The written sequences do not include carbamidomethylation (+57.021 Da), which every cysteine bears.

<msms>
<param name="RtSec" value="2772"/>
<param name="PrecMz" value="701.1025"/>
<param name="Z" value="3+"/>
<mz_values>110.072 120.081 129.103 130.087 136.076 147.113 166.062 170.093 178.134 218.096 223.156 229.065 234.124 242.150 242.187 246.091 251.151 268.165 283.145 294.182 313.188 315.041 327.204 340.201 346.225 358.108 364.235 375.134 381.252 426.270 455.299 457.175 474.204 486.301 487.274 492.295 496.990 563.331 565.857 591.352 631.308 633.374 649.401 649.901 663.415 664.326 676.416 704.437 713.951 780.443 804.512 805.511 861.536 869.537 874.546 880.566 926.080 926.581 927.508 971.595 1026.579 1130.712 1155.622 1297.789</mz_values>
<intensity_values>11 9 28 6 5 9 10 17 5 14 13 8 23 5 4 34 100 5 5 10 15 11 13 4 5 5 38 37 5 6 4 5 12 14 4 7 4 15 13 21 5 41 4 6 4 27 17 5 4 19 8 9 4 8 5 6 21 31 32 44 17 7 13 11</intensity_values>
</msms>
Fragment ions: 147.113 = y1 +K, 294.182 = y2 +F, 591.352 = y5 +PSL, 704.437 = y6 +L, 874.546 = y8 +GL, 971.595 = y9 +P, 486.301 = y9++, 1297.789 = y12 +PTK, 649.401 = y12++, 805.511 = y15++ +ALK, 869.537 = y16++ +Q, 926.080 = y17++ +L, 251.151 = b2 +LH, 364.235 = b3 +L, 492.295 = b4 +Q, 563.331 = b5 +A, 676.416 = b6 +L, 804.512 = b7 +K, 1130.712 = b10 +PTK, 565.857 = b10++, 129.103 = y1-H2O, 130.087 = y1-NH3, 346.225 = b3-H2O, 223.156 = a2, 242.150 = internal LQ, 242.187 = internal LK, 268.165 = internal PGL, 313.188 = internal LQA, 327.204 = internal KPT, 381.252 = internal PGLL, 426.270 = internal LQAL, 455.299 = internal KPTK, 110.072 = imm(H), 120.081 = imm(F), 649.901 = y12++ isotope, 926.581 = y17++ isotope
ID: LHLQALKPTKPGLLPSLFK
Conf.: confident, 99%
Mods: none | Elemental formula: C101H169N25O23 | Calculated monoisotopic mass: 2100.2823 Da | Mass error: +1.6 ppm | Share of listed intensity explained: 59% | Cleavages seen: 12 of 18 | Protein match: Protein Z-dependent protease inhibitor (SERPINA10, Q9UK55) | Position in protein: 128-146 | Organism: Homo sapiens | Neutral mass: 2100.286 Da

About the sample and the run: The material is from Homo sapiens. Precursors were fragmented using HCD.